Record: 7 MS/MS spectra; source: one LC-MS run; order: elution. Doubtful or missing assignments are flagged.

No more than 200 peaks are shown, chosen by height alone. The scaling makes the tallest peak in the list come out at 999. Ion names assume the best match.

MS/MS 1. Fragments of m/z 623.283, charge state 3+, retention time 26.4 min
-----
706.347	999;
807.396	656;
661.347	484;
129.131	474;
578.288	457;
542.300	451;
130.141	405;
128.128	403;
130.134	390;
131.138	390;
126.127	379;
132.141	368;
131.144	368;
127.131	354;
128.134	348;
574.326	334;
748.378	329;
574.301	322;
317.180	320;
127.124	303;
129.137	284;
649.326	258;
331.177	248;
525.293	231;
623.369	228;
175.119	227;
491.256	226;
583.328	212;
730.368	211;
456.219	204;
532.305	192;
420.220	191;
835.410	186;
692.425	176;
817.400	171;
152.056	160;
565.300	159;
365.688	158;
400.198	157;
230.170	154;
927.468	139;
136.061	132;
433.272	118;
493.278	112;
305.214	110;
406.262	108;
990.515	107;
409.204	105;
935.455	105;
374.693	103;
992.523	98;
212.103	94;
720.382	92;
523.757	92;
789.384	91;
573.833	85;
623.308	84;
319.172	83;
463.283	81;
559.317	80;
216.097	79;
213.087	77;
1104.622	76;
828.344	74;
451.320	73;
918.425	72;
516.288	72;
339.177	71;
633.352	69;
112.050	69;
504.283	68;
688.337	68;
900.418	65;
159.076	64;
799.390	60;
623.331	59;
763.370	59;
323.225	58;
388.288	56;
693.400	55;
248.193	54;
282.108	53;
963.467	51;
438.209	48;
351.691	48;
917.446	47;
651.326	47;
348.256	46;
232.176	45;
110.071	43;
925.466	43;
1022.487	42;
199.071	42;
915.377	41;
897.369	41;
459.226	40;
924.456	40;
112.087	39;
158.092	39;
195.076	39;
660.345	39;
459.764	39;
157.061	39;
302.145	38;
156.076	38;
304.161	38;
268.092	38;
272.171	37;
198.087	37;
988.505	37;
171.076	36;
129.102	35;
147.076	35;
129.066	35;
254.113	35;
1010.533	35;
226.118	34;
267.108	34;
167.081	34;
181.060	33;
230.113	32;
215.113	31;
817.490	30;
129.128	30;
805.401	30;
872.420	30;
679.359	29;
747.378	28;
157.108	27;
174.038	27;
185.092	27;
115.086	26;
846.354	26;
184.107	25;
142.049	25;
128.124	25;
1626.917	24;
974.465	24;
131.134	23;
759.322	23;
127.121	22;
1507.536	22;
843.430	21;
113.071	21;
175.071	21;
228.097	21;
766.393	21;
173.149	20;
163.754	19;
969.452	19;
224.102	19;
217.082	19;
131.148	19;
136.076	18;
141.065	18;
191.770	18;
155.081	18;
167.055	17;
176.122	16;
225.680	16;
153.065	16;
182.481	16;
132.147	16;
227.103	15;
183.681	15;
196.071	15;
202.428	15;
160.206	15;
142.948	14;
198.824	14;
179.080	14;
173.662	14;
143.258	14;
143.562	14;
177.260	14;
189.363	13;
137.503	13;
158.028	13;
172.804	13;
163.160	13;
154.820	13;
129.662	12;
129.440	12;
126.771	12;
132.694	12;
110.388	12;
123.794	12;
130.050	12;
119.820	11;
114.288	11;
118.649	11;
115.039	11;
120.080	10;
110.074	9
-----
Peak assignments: {"175.119": "y1", "319.172": "y3", "420.220": "y4", "491.256": "y5", "578.288": "y6", "649.326": "y7", "706.347": "y8", "807.396": "y9", "935.455": "y10", "1022.487": "y11", "406.262": "b1", "463.283": "b2", "759.322": "b4", "846.354": "b5", "157.108": "y1-H2O", "158.092": "y1-NH3", "215.113": "y2-NH3", "302.145": "y3-NH3", "688.337": "y8-H2O", "789.384": "y9-H2O", "917.446": "y10-H2O", "918.425": "y10-NH3", "459.226": "y10-H2O(2+)", "532.305": "b3-H3PO4", "661.347": "b4-H3PO4", "748.378": "b5-H3PO4", "828.344": "b5-H2O", "835.410": "b6-H3PO4", "915.377": "b6-H2O", "963.467": "b7-H3PO4", "129.066": "internal GA", "141.065": "internal TG-H2O", "147.076": "internal SS-CO", "157.061": "internal SS-H2O", "159.076": "internal TG", "175.071": "internal SS", "198.087": "internal SQ-H2O", "199.071": "internal ES-H2O", "212.103": "internal QT-H2O", "216.097": "internal SQ", "217.082": "internal ES", "230.113": "internal QT", "112.087": "Imm-R-NH3", "305.214": "intact tag", "126.127": "tag reporter", "127.121": "tag reporter", "127.124": "tag reporter", "127.131": "tag reporter", "128.124": "tag reporter", "128.128": "tag reporter", "128.134": "tag reporter", "129.128": "tag reporter", "129.131": "tag reporter", "129.137": "tag reporter", "130.134": "tag reporter", "130.141": "tag reporter", "131.134": "tag reporter", "131.138": "tag reporter", "131.144": "tag reporter", "131.148": "tag reporter", "132.141": "tag reporter", "132.147": "tag reporter", "176.122": "y1 iso1"}
Putative peptide: [TMTpro]-TGS[Phospho]ESSQTGASATSGR
Probability correct: 99%
Modifications: a TMTpro tag on the N-terminus and phosphorylation on S3; Elemental formula: C63[13C]7H120N21[15N]2O34P; Bond coverage: 13 of 15; Order not shown by the fragments: S3-E4, S14-G15

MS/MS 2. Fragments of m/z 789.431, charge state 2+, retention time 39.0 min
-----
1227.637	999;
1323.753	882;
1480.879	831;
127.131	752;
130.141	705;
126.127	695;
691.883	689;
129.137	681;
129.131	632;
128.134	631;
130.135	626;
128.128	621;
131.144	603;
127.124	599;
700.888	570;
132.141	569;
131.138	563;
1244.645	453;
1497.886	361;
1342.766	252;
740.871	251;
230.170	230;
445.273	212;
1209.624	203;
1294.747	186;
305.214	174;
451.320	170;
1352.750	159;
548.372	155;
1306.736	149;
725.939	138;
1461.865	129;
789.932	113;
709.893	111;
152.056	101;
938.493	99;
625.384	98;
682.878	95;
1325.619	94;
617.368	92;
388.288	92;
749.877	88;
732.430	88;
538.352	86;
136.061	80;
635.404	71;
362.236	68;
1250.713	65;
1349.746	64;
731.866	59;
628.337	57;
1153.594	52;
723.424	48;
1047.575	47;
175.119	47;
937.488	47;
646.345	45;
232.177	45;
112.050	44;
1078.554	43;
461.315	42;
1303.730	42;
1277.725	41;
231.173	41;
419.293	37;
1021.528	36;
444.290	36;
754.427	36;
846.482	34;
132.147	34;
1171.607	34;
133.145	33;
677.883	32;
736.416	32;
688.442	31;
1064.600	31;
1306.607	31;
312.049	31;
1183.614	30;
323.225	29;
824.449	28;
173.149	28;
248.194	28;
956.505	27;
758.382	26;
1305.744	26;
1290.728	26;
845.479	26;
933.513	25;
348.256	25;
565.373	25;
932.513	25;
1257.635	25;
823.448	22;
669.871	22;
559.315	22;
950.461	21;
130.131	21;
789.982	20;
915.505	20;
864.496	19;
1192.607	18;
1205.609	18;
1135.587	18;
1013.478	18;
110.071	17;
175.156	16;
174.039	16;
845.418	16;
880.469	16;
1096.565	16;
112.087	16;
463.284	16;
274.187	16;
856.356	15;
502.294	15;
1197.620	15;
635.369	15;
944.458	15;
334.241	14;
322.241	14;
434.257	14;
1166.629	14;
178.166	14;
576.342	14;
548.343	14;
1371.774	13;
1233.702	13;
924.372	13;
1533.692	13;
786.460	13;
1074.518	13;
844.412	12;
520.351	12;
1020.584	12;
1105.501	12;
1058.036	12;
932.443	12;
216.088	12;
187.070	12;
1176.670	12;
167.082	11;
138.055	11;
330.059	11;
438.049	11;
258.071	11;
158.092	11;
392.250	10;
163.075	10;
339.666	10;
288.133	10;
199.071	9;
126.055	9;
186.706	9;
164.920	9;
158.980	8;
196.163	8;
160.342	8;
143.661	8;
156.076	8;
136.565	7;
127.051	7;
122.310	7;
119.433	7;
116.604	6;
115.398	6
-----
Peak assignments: {"451.320": "y1", "548.372": "y2", "635.404": "y3", "461.315": "b1", "846.482": "y5-NH3", "933.513": "y6-NH3", "617.368": "b3-H3PO4", "845.479": "b5-H3PO4", "932.513": "b6-H3PO4", "1013.478": "b6-NH3", "112.087": "Imm-R-NH3", "305.214": "intact tag", "126.127": "tag reporter", "127.124": "tag reporter", "127.131": "tag reporter", "128.128": "tag reporter", "128.134": "tag reporter", "129.131": "tag reporter", "129.137": "tag reporter", "130.131": "tag reporter", "130.135": "tag reporter", "130.141": "tag reporter", "131.138": "tag reporter", "131.144": "tag reporter", "132.141": "tag reporter", "132.147": "tag reporter", "133.145": "tag reporter"}
Putative peptide: [TMTpro]-RS[Phospho]SVESPK[TMTpro]
Probability correct: 55%
Close rivals: [TMTpro]-RSS[Phospho]VESPK[TMTpro] - 30%
The site of the modification is ambiguous.

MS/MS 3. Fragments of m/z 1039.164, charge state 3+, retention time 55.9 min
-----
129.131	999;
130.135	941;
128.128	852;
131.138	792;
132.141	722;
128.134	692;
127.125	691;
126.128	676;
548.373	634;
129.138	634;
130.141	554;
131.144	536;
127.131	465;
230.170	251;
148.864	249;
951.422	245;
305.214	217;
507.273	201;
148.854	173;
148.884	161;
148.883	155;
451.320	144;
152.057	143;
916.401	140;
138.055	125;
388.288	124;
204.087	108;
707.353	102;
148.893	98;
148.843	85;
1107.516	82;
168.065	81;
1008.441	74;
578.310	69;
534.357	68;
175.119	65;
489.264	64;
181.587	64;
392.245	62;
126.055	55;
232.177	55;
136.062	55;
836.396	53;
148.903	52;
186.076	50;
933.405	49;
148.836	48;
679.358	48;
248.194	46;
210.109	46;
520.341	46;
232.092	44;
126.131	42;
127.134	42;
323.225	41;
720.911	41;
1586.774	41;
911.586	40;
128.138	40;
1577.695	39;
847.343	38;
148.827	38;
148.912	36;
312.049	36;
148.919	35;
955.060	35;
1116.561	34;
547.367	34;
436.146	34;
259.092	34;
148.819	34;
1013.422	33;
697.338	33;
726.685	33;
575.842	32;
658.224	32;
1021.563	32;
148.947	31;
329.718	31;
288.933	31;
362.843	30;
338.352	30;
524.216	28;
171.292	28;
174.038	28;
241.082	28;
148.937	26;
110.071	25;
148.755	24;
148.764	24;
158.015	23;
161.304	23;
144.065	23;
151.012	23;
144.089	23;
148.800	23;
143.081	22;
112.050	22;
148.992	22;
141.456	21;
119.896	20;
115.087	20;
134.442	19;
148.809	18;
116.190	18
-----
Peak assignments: {"451.320": "y1", "548.373": "y2", "534.357": "y4(2+)", "720.911": "y7(2+)", "392.245": "b1", "507.273": "b2", "578.310": "b3", "707.353": "b4", "836.396": "b5", "951.422": "b6", "1008.441": "b7", "1107.516": "b8", "489.264": "b2-H2O", "933.405": "b6-H2O", "1577.695": "b13-H3PO4", "679.358": "a4", "305.214": "intact tag", "126.128": "tag reporter", "126.131": "tag reporter", "127.125": "tag reporter", "127.131": "tag reporter", "127.134": "tag reporter", "128.128": "tag reporter", "128.134": "tag reporter", "128.138": "tag reporter", "129.131": "tag reporter", "129.138": "tag reporter", "130.135": "tag reporter", "130.141": "tag reporter", "131.138": "tag reporter", "131.144": "tag reporter", "132.141": "tag reporter"}
Putative peptide: [TMTpro]-SDAEEDGVTGS[Phospho]QDEEDSK[TMTpro]PK[TMTpro]
Probability correct: 65%
Close rivals: [TMTpro]-SDAEEDGVT[Phospho]GSQDEEDSK[TMTpro]PK[TMTpro] - 30%
The site of the modification is ambiguous.

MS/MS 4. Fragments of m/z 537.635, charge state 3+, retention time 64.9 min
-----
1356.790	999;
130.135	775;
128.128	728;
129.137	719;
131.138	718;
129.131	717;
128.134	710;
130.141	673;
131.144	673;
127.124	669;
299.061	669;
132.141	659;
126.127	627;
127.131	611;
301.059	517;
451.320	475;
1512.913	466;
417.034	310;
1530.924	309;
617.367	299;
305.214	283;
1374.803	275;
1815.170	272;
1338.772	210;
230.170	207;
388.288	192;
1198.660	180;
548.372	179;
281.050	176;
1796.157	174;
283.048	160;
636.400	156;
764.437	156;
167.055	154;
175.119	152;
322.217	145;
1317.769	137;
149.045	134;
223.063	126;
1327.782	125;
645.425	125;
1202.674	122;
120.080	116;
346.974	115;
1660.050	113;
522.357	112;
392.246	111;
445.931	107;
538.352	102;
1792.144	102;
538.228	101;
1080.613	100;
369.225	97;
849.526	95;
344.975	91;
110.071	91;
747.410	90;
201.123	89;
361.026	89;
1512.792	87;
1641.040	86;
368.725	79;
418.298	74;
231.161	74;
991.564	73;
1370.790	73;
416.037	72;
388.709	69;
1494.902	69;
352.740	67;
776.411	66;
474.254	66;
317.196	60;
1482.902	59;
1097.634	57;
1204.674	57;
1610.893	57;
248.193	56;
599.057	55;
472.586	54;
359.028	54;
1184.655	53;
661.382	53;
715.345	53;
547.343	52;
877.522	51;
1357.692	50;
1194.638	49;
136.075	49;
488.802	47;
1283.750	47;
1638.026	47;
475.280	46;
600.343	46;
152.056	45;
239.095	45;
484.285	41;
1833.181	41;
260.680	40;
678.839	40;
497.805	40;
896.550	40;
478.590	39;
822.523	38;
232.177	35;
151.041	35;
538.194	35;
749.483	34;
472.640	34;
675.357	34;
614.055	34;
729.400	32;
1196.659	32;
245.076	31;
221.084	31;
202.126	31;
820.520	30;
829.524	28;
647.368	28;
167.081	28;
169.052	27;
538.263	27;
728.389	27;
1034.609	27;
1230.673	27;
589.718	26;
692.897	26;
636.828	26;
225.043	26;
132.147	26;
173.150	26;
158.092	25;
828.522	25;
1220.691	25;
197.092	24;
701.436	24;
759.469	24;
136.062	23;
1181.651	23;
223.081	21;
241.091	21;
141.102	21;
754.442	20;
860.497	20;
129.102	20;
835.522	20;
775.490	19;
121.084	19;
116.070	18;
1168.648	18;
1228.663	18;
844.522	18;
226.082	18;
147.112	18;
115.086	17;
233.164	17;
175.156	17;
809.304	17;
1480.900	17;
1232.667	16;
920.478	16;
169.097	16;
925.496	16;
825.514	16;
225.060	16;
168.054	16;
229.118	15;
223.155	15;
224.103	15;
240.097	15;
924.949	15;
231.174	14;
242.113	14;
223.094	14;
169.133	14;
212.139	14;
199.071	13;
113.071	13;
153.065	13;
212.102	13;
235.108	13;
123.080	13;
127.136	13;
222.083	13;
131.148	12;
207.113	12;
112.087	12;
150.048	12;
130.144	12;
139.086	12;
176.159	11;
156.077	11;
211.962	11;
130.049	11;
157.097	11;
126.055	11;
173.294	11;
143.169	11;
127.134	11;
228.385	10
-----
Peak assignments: {"451.320": "y1", "522.357": "y2", "636.400": "y3", "749.483": "y4", "896.550": "y5", "231.161": "b1(2+)", "715.345": "b3", "617.367": "b3-H3PO4", "764.437": "b4-H3PO4", "877.522": "b5-H3PO4", "991.564": "b6-H3PO4", "1610.893": "precursor", "112.087": "Imm-R-NH3", "120.080": "Imm-F", "305.214": "intact tag", "126.127": "tag reporter", "127.124": "tag reporter", "127.131": "tag reporter", "127.134": "tag reporter", "127.136": "tag reporter", "128.128": "tag reporter", "128.134": "tag reporter", "129.131": "tag reporter", "129.137": "tag reporter", "130.135": "tag reporter", "130.141": "tag reporter", "130.144": "tag reporter", "131.138": "tag reporter", "131.144": "tag reporter", "131.148": "tag reporter", "132.141": "tag reporter", "132.147": "tag reporter", "121.084": "Imm-F iso1"}
Putative peptide: [TMTpro]-RSS[Phospho]FLNAK[TMTpro]
Probability correct: 55%
Close rivals: [TMTpro]-RS[Phospho]SFLNAK[TMTpro] - 35%
The site of the modification is ambiguous.

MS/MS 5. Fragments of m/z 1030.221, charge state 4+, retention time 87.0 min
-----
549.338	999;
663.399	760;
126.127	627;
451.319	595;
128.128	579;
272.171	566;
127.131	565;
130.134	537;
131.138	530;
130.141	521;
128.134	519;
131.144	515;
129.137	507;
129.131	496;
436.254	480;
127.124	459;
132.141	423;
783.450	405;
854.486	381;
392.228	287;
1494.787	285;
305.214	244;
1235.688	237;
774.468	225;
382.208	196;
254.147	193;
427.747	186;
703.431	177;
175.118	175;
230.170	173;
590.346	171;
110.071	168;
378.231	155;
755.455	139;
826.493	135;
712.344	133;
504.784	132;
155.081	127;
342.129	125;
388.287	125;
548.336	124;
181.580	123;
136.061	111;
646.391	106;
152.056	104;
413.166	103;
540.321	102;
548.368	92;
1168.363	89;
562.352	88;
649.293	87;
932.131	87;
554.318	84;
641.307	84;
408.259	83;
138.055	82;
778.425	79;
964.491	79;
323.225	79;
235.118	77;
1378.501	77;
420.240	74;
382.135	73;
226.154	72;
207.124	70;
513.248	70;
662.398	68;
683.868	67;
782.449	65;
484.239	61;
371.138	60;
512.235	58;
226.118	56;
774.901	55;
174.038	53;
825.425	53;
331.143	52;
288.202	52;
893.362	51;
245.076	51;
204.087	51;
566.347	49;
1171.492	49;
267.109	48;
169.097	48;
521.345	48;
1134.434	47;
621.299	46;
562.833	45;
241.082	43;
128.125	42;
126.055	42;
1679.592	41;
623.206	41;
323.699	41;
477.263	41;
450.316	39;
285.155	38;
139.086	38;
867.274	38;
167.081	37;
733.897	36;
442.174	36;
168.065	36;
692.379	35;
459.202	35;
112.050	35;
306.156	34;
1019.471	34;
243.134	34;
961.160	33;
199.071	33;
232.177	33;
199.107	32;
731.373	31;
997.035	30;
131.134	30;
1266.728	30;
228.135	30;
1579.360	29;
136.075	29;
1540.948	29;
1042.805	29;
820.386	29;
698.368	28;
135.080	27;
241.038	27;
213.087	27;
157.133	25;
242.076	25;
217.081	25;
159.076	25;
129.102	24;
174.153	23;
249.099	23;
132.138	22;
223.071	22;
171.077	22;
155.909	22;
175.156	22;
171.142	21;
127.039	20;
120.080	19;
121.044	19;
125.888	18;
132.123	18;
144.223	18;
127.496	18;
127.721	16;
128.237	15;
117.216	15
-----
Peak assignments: {"451.319": "y1", "566.347": "y2", "663.399": "y3", "778.425": "y4", "964.491": "y6", "436.254": "b1", "549.338": "b2", "646.391": "b3", "783.450": "b4", "392.228": "b4(2+)", "854.486": "b5", "427.747": "b5(2+)", "504.784": "b7(2+)", "554.318": "b8(2+)", "1235.688": "b9", "683.868": "b10(2+)", "1494.787": "b11", "548.336": "y2-H2O", "1171.492": "y19-H3PO4(2+)", "774.901": "b12-NH3(2+)", "408.259": "a1", "521.345": "a2", "755.455": "a4", "826.493": "a5", "155.081": "internal PG", "169.097": "internal AP", "207.124": "internal PH-CO", "213.087": "internal DP", "217.081": "internal ED-CO", "226.118": "internal APG", "228.135": "internal VQ", "235.118": "internal PH", "245.076": "internal ED", "249.099": "internal HE-H2O", "254.147": "internal PGV", "267.109": "internal HE", "285.155": "internal GVQ", "306.156": "internal PHA", "331.143": "internal MQA", "342.129": "internal PED", "382.135": "internal HED", "382.208": "internal PGVQ", "413.166": "internal PEDA", "459.202": "internal QMQA", "512.235": "internal PEDAV", "513.248": "internal PGVQM", "641.307": "internal PGVQMQ", "649.293": "internal PEDAVH", "110.071": "Imm-H", "305.214": "intact tag", "126.127": "tag reporter", "127.124": "tag reporter", "127.131": "tag reporter", "128.125": "tag reporter", "128.128": "tag reporter", "128.134": "tag reporter", "129.131": "tag reporter", "129.137": "tag reporter", "130.134": "tag reporter", "130.141": "tag reporter", "131.134": "tag reporter", "131.138": "tag reporter", "131.144": "tag reporter", "132.138": "tag reporter", "132.141": "tag reporter"}
Putative peptide: [TMTpro]-MLPHAPGVQMQAIPEDAVHEDS[Phospho]GDEDGEDPDK[TMTpro]
Probability correct: 99%
Modifications: a TMTpro tag on the N-terminus, phosphorylation on S22 and a TMTpro tag on K32; Elemental formula: C158[13C]14H268N41[15N]4O65PS2; Bond coverage: 15 of 31; Order not shown by the fragments: P6-G7, A12-D26, G27-E28

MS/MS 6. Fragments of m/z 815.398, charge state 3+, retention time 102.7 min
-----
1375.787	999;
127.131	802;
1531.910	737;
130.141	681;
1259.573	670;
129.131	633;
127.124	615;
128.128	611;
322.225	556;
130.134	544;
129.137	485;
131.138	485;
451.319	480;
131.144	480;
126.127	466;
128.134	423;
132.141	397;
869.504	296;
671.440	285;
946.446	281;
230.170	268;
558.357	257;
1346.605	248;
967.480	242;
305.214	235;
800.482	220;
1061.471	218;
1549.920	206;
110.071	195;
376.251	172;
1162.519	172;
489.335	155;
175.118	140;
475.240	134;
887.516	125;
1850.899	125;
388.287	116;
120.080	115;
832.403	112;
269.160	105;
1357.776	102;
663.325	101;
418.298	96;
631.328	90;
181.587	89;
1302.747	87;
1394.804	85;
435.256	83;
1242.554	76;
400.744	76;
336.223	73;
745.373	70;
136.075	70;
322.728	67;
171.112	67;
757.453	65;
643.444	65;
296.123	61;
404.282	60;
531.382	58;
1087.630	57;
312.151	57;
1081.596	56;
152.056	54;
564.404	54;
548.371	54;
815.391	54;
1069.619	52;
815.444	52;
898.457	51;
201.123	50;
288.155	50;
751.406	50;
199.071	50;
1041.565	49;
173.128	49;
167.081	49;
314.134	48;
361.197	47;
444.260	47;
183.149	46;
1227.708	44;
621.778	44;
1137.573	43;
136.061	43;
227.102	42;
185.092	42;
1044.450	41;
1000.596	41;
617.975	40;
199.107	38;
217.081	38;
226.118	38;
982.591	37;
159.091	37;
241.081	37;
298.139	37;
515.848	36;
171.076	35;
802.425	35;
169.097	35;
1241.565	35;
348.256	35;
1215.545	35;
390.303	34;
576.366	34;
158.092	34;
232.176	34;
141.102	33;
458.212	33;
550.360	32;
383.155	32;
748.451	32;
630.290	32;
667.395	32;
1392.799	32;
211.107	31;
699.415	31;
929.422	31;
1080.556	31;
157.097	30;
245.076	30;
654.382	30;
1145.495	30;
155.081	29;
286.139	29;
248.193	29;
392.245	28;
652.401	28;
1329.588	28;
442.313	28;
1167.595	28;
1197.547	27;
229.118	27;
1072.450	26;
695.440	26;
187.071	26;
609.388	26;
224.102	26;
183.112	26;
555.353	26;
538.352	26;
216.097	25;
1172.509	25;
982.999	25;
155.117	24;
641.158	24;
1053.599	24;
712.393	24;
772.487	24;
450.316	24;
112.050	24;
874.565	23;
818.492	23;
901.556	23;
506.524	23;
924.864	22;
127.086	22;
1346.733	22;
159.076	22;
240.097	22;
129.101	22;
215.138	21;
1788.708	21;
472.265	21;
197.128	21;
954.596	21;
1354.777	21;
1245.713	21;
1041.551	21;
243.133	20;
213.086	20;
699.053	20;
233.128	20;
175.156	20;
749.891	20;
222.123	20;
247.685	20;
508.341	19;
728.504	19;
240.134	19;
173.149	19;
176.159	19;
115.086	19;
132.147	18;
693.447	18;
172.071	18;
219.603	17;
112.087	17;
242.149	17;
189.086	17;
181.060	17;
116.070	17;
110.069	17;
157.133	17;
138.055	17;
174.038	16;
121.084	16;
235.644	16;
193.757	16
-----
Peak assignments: {"175.118": "y1", "361.197": "y2", "475.240": "y3", "631.328": "y5", "745.373": "y6", "832.403": "y7", "946.446": "y8", "1061.471": "y9", "1162.519": "y10", "1259.573": "y11", "630.290": "y11(2+)", "1346.605": "y12", "376.251": "b1", "489.335": "b2", "898.457": "b5", "158.092": "y1-NH3", "458.212": "y3-NH3", "929.422": "y8-NH3", "1044.450": "y9-NH3", "1145.495": "y10-NH3", "1241.565": "y11-H2O", "1242.554": "y11-NH3", "621.778": "y11-NH3(2+)", "1329.588": "y12-NH3", "558.357": "b3-H3PO4", "671.440": "b4-H3PO4", "751.406": "b4-H2O", "800.482": "b5-H3PO4", "887.516": "b6-H3PO4", "967.480": "b6-H2O", "1000.596": "b7-H3PO4", "1080.556": "b7-H2O", "1087.630": "b8-H3PO4", "1167.595": "b8-H2O", "348.256": "a1", "815.391": "precursor(3+)", "286.139": "internal SPT", "288.155": "internal SLS", "296.123": "internal PTD-H2O", "314.134": "internal PTD", "112.087": "Imm-R-NH3", "159.091": "Imm-W", "305.214": "intact tag", "126.127": "tag reporter", "127.124": "tag reporter", "127.131": "tag reporter", "128.128": "tag reporter", "128.134": "tag reporter", "129.131": "tag reporter", "129.137": "tag reporter", "130.134": "tag reporter", "130.141": "tag reporter", "131.138": "tag reporter", "131.144": "tag reporter", "132.141": "tag reporter", "132.147": "tag reporter"}
Putative peptide: [TMTpro]-ALS[Phospho]IESLSPTDNSNGVNWR
Probability correct: 99%
Modifications: a TMTpro tag on the N-terminus and phosphorylation on S3; Elemental formula: C95[13C]7H164N27[15N]2O38P; Bond coverage: 14 of 18; Order not shown by the fragments: S3-E5, S6-L7, G15-V16

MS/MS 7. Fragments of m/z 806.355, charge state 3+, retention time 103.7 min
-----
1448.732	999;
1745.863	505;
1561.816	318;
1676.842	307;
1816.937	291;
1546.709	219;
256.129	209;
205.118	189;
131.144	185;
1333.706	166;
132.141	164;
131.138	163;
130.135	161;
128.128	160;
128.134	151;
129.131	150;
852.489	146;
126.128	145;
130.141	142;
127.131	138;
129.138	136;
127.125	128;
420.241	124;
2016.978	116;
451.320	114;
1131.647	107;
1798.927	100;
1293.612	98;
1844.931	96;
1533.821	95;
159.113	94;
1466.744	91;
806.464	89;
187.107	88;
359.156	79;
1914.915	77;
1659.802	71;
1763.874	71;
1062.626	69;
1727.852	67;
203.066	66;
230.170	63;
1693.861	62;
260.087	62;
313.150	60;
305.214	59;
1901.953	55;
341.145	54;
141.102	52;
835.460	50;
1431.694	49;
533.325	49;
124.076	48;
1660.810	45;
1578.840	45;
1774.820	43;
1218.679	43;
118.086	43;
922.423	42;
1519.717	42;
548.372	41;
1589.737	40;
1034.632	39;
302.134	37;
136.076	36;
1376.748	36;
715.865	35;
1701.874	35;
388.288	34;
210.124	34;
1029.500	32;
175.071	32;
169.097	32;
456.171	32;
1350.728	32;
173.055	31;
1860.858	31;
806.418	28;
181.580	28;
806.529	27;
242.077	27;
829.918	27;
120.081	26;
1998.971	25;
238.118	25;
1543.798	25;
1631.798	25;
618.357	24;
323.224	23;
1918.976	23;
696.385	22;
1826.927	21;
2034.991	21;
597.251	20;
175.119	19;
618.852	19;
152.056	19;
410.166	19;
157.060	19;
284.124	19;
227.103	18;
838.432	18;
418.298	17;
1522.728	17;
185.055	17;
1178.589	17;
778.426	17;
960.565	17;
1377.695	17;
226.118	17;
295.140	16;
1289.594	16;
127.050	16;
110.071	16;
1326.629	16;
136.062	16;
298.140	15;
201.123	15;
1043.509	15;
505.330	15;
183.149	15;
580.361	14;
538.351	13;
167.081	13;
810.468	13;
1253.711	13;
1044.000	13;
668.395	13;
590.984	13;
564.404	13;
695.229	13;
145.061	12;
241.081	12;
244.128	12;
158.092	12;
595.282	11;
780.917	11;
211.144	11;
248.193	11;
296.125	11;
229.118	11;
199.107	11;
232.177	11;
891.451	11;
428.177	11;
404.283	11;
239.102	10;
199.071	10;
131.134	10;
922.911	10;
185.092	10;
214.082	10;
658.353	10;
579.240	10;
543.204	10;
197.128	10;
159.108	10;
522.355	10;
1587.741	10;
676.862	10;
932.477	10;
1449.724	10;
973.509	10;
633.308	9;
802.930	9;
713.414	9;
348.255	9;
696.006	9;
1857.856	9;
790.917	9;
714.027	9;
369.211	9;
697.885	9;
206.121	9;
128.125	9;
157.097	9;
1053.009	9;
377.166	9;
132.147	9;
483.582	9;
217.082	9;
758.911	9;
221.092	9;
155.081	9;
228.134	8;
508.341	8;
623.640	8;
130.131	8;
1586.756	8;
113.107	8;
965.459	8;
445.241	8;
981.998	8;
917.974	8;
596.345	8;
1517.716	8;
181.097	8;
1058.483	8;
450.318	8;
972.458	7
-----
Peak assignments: {"118.086": "y1", "205.118": "y2", "377.166": "y4", "420.241": "b1", "533.325": "b2", "696.385": "b3", "852.489": "b4", "1062.626": "b6", "1431.694": "b9", "1546.709": "b10", "1659.802": "b11", "1774.820": "b12", "187.107": "y2-H2O", "302.134": "y3-H2O", "359.156": "y4-H2O", "835.460": "b4-NH3", "1131.647": "b7-H3PO4", "1218.679": "b8-H3PO4", "1333.706": "b9-H3PO4", "1448.732": "b10-H3PO4", "1561.816": "b11-H3PO4", "1676.842": "b12-H3PO4", "922.423": "b13-H3PO4(2+)", "505.330": "a2", "668.395": "a3", "1034.632": "a6", "1631.798": "a11", "145.061": "internal GD-CO", "157.097": "internal VG", "173.055": "internal GD", "175.071": "internal SD-CO", "183.149": "internal PL-CO", "185.055": "internal SD-H2O", "201.123": "internal DL-CO", "203.066": "internal SD", "211.144": "internal PL", "229.118": "internal DL", "242.077": "internal GDS-H2O", "260.087": "internal GDS", "695.229": "internal PLS[Phospho]SDD", "136.076": "Imm-Y", "305.214": "intact tag", "126.128": "tag reporter", "127.125": "tag reporter", "127.131": "tag reporter", "128.125": "tag reporter", "128.128": "tag reporter", "128.134": "tag reporter", "129.131": "tag reporter", "129.138": "tag reporter", "130.131": "tag reporter", "130.135": "tag reporter", "130.141": "tag reporter", "131.134": "tag reporter", "131.138": "tag reporter", "131.144": "tag reporter", "132.141": "tag reporter", "132.147": "tag reporter", "206.121": "y2 iso1", "1449.724": "b10-H3PO4 iso1", "1660.810": "b11 iso1"}
Putative peptide: [TMTpro]-DLYRPLS[Phospho]SDDLDS[Phospho]VGDSV
Probability correct: 65%
Close rivals: [TMTpro]-DLYRPLSS[Phospho]DDLDS[Phospho]VGDSV - 25%
The site of the modification is ambiguous.

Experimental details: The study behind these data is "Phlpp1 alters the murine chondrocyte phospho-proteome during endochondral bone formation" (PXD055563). Origin (species): Mus musculus. Sample conditions: material: chondrocytes; extract: phosphopeptide enriched (Fe-NTA); fraction: 08. The enzyme used for digestion was trypsin. Data were collected on Orbitrap Fusion Lumos.